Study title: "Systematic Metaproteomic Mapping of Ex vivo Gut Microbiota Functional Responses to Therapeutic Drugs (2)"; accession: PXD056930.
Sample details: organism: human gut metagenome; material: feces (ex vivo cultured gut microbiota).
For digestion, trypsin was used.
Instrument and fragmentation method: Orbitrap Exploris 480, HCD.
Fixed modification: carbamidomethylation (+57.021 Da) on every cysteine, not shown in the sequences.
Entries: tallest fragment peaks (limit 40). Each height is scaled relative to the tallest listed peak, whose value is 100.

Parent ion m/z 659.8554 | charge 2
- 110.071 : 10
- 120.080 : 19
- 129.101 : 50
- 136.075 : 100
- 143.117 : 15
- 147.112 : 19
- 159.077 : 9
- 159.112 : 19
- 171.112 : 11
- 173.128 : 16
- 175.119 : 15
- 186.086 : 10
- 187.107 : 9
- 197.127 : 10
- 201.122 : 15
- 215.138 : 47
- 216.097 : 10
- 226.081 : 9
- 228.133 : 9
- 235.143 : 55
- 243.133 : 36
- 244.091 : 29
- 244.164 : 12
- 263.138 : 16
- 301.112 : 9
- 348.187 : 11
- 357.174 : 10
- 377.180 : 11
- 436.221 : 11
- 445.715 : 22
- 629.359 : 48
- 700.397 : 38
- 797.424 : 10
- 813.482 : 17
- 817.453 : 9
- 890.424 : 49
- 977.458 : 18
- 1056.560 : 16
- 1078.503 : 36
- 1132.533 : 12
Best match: YVNEIAPALNSK, almost certain
Modifications: none
Chemical formula: C59H95N15O19
Precursor error: +2.6 ppm
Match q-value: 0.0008
Annotation:
- 110.071 : 10 <?>
- 120.080 : 19 <?>
- 129.101 : 50 <y1-H2O>
- 136.075 : 100 <Imm-Y>
- 143.117 : 15 <?>
- 147.112 : 19 <y1>
- 159.077 : 9 <?>
- 159.112 : 19 <?>
- 171.112 : 11 <?>
- 173.128 : 16 <?>
- 175.119 : 15 <?>
- 186.086 : 10 <?>
- 187.107 : 9 <?>
- 197.127 : 10 <?>
- 201.122 : 15 <?>
- 215.138 : 47 <?>
- 216.097 : 10 <?>
- 226.081 : 9 <?>
- 228.133 : 9 <?>
- 235.143 : 55 <a2>
- 243.133 : 36 <?>
- 244.091 : 29 <?>
- 244.164 : 12 <?>
- 263.138 : 16 <b2>
- 301.112 : 9 <?>
- 348.187 : 11 <y3>
- 357.174 : 10 <int NEI>
- 377.180 : 11 <b3>
- 436.221 : 11 <?>
- 445.715 : 22 <?>
- 629.359 : 48 <y6>
- 700.397 : 38 <y7>
- 797.424 : 10 <?>
- 813.482 : 17 <y8>
- 817.453 : 9 <?>
- 890.424 : 49 <?>
- 977.458 : 18 <?>
- 1056.560 : 16 <y10>
- 1078.503 : 36 <?>
- 1132.533 : 12 <?>